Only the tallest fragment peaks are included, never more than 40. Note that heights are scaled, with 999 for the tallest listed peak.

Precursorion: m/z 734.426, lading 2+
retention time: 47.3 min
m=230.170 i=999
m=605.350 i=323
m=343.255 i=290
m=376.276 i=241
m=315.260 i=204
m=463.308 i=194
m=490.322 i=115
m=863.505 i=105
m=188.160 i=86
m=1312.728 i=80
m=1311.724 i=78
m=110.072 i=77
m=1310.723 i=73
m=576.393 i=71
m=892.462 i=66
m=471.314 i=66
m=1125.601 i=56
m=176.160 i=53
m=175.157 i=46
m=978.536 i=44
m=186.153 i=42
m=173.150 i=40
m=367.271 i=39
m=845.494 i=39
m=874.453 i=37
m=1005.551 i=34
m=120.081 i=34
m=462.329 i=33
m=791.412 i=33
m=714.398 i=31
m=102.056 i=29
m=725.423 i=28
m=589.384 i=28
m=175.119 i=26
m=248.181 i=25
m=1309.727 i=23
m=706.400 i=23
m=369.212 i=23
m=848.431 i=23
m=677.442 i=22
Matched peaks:
mz,ion
376.276,y1
463.308,y2
576.393,y3
677.442,y4
863.505,y6
978.536,y7
1125.601,y8
343.255,b1
490.322,b2
605.350,b3
791.412,b5
892.462,b6
1005.551,b7
845.494,y6-H2O
874.453,b6-H2O
315.260,a1
462.329,a2
725.423,parent-H2O++
102.056,E immonium
120.081,F immonium
230.170,whole tag
Peptide: [+229.1629]-LFDEGTISK[+229.1629] (almost certain, 99%)
PTMs: a TMT 6/10/11-plex tag on the N-terminus and a TMT 6/10/11-plex tag on K9 | Intensity explained: 77% | Cleavages seen: 7 of 8 | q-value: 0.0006 | Observed mass: 1466.837 Da | Stretches of unproven order: E4-G5

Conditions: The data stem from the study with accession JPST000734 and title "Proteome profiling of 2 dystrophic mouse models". Source organism: Mus musculus. Sample details: strain: C57BL/6 background; material: tibialis anterior muscle; health: mixed: healthy and Duchenne muscular dystrophy models; multiplexed genotypes: wild type, mdx, mdx52 (3 mice each); fraction: IEF fraction 37. Enzymatic digestion was performed using trypsin. The peptide ions were fragmented by HCD; the mass spectrometer was Q Exactive.